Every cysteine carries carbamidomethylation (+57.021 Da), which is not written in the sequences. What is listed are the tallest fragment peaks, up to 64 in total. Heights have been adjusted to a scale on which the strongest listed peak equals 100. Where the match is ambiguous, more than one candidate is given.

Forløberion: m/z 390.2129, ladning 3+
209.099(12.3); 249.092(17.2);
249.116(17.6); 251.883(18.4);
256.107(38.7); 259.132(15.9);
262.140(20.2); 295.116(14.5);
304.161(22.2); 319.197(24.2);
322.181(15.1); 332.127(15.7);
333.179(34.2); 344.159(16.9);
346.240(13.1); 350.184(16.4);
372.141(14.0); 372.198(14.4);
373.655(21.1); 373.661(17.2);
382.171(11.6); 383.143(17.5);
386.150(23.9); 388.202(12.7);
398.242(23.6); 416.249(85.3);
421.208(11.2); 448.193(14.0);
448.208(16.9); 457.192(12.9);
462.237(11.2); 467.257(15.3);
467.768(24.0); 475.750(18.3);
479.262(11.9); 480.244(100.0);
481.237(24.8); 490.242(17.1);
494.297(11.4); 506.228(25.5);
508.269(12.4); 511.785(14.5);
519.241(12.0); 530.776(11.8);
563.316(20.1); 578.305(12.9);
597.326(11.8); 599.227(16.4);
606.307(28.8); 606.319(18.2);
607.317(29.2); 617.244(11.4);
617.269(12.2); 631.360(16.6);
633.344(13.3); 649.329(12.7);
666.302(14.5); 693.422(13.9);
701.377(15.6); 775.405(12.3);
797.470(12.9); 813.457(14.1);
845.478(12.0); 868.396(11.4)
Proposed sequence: FAHIHFPATK - 90%
Modifications: none
Precursor error: -1.7 ppm
Backbone bonds with an ion: 4 of 9
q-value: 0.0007
From protein: UDP-N-acetylglucosamine 2-epimerase (NEF87_004338, A0ABY6HX03)
Measured neutral mass: 1167.617 Da
Order not shown by the fragments: F1-H3, I4-H5, A8-K10
Annotated peaks: y4 at 416.249, y3 at 319.197, y4-18 at 398.242, y5 at 563.316, b5 at 606.319, y8-17^2 at 467.257, y7 at 813.457

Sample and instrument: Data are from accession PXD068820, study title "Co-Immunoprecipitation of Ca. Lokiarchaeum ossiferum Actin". This sample is of Candidatus Lokiarchaeum ossiferum origin. Digest: trypsin. What were the spectra measured on? timsTOF HT.